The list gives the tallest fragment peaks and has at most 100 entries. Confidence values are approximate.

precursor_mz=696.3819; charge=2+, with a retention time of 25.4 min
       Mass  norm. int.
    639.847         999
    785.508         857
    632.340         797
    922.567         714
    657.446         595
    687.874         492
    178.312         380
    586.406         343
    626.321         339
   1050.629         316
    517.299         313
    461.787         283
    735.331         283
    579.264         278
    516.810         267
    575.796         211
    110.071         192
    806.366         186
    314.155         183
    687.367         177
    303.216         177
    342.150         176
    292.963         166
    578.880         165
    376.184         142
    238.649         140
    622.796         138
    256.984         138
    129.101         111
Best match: IC[+125.0477]QHQAGLIRK (99%)
Formula: C60H102N20O16S | Theoretical neutral mass: 1390.7503 Da | Species: Rhodotorula toruloides | Precursor neutral mass: 1390.749 Da | Order not shown by the fragments: G7-I9, R10-K11
Ions assigned: y(2) at 303.216 | y(5) at 586.406 | y(6) at 657.446 | y(7) at 785.508 | y(8) at 922.567 | y(8) 2+ at 461.787 | y(9) at 1050.629 | y(10) 2+ at 639.847 | b(2) at 342.150 | b(5) at 735.331 | b(6) at 806.366 | y(9)-NH3 2+ at 517.299 | a(2) at 314.155 | precursor-NH3 2+ at 687.874 | Imm-H at 110.071

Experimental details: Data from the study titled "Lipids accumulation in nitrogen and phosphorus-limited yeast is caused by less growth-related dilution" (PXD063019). Species in the dataset: Yarrowia lipolytica and Rhodotorula toruloides. Sample conditions: strain: IFO0880; material: cells; method: label-free data-dependent acquisition, Orbitrap Fusion Lumos. The sample was digested using trypsin. Method used for fragmentation: HCD.